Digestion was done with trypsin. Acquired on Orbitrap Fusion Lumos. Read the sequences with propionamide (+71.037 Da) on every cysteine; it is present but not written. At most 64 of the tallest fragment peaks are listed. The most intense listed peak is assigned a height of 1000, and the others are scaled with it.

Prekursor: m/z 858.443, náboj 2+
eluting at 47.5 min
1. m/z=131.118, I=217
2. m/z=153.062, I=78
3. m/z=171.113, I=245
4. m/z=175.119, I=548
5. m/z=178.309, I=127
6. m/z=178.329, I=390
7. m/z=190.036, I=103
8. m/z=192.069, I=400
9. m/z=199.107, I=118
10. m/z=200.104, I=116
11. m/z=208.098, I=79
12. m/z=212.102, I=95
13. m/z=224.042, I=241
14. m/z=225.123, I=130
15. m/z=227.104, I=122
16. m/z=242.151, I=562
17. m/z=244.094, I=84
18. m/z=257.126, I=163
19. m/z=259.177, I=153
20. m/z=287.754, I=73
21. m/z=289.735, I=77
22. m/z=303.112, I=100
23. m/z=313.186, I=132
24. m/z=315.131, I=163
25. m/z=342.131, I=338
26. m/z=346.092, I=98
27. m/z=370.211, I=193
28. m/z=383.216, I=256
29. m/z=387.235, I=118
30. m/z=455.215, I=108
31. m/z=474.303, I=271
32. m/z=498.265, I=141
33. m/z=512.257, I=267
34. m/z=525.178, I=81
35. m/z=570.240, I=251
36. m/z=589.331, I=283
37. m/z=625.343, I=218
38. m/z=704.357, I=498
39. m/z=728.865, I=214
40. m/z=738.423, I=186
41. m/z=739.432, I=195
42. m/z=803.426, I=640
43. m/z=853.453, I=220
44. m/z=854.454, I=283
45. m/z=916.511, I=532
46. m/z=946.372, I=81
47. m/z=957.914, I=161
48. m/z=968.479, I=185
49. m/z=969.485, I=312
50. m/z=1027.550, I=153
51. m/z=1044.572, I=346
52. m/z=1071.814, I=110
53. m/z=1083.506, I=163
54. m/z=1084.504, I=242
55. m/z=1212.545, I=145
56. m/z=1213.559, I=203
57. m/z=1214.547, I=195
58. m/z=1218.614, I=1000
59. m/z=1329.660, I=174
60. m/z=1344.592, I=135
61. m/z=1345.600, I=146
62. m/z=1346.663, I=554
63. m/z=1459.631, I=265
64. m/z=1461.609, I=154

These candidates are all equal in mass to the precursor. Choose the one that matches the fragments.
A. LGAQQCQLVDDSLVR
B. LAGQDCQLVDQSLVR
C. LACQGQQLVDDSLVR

Option A. The counts of b and y ions that match are 13 for A, 5 for B and 7 for C.

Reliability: confident
Peak labels: 171.11 = b2, 175.12 = y1, 200.10 = internal-AQ, 242.15 = b3, 257.13 = internal-QQ, 303.11 = internal-QC, 370.21 = b4, 474.30 = y4, 498.27 = b5, 589.33 = y5, 704.36 = y6, 728.87 = y12-H2O++, 803.43 = y7, 916.51 = y8, 1027.55 = y9-NH3, 1044.57 = y9, 1218.61 = y10, 1346.66 = y11